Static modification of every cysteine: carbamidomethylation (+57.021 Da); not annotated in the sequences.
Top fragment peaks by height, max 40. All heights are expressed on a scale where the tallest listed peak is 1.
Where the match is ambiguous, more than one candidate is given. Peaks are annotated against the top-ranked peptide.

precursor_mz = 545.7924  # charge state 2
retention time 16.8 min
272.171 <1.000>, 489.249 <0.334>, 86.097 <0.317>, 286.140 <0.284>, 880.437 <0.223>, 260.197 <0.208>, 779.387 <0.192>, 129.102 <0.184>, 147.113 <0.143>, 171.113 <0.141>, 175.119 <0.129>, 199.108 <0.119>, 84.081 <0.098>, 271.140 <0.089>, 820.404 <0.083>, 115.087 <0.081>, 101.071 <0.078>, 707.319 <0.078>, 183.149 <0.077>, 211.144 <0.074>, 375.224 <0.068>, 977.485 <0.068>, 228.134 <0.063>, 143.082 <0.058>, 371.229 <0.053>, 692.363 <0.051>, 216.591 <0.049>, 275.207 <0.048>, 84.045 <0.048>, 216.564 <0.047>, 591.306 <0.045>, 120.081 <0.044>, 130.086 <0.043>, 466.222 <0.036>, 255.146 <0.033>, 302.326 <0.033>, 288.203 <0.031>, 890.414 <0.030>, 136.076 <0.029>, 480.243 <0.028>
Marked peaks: imm(E-H2O) = 84.045 | imm(L/I) = 86.097 | y1 = 175.119 | a2 = 183.149 | b2 = 211.144 | int(PTS) = 286.140 | y9-H2O++ = 480.243 | y9++ = 489.249 | y5 = 591.306 | y6 = 692.363 | y7 = 779.387 | y8 = 880.437 | y9 = 977.485
Sequence: IPTSTSTVER (prob. 99%)
Modified residues: none; Elemental formula: C45H79N13O18; Calculated monoisotopic mass: 1089.5666 Da; Explained intensity: 39%; Cleavages seen: 6 of 9; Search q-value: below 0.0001; Taxon: Giardia duodenalis; Order not shown by the fragments: S6-E9

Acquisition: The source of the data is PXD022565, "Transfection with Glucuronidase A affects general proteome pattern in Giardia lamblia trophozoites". Sampled organism(s): Giardia duodenalis assemblage B. Conditions of this sample: strain: WBC6; material: trophozoites; genotype: wild type (untransfected); medium: modified TYI-S-33. The protease used was trypsin. These are HCD spectra acquired on Q Exactive HF.